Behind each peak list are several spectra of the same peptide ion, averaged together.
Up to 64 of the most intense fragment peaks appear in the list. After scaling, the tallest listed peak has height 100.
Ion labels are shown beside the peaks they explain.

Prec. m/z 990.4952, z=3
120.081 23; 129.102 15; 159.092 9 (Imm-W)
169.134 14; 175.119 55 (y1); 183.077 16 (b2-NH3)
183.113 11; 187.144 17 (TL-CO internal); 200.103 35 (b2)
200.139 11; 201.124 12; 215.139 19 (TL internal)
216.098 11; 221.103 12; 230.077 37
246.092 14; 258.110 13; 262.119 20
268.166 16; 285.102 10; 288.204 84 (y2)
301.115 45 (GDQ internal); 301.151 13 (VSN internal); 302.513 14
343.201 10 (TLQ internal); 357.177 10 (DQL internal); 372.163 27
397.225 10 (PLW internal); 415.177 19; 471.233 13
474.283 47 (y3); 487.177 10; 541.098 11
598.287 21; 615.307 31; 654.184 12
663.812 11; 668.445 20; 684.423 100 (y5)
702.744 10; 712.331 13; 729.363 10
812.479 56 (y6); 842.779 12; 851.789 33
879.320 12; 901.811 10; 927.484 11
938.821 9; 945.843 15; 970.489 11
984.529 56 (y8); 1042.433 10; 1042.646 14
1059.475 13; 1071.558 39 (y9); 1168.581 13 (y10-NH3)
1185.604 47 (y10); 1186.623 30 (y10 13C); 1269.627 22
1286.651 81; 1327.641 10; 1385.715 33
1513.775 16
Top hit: AQNSNLNSDQLATLQVSNSGDQPLWLR (90%)
PTMs: none
Elemental formula: C125H201N39O45
Calculated mass: 2968.4639 Da
Cleavages seen: 9 of 26

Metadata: Sampled organism(s): Escherichia coli. Fragmentation mode: HCD.